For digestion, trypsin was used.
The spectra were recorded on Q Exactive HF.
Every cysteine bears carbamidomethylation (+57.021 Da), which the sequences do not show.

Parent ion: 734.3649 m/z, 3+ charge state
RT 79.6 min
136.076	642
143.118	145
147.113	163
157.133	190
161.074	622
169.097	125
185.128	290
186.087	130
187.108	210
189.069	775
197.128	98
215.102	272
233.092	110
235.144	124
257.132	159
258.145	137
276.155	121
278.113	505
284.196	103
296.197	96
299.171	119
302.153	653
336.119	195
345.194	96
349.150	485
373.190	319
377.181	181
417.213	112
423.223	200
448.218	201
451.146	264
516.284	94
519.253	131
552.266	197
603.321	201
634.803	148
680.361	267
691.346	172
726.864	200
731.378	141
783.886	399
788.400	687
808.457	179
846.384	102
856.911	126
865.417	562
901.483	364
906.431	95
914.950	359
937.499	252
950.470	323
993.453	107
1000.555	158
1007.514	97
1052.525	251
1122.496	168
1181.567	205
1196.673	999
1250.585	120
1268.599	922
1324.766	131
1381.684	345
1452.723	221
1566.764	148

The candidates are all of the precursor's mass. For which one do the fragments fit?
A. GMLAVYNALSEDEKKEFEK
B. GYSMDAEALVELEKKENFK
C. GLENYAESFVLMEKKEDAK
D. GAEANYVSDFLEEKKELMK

A - GMLAVYNALSEDEKKEFEK.

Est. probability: 99%
Peak annotations: y1 = 147.113; y2 = 276.155; y3 = 423.223; y4 = 552.266; y5 = 680.361; y6 = 808.457; y7 = 937.499; y8 = 1052.525; y9 = 1181.567; y10 = 1268.599; y10^2 = 634.803; y11 = 1381.684; y11^2 = 691.346; y12 = 1452.723; y12^2 = 726.864; y13 = 1566.764; y13^2 = 783.886; y14^2 = 865.417; y15^2 = 914.950; y16^2 = 950.470; b2 = 189.069; b3 = 302.153; b4 = 373.190; y2-H2O = 258.145; y10-H2O = 1250.585; y14-NH3^2 = 856.911; y15-NH3^2 = 906.431; a2 = 161.074; a4 = 345.194; internal LA-CO = 157.133; internal LA = 185.128; internal NA = 186.087; internal YN = 278.113; internal LAV = 284.196; internal NAL = 299.171; internal YNA = 349.150; internal VYN = 377.181; internal AVYN = 448.218; immonium Y = 136.076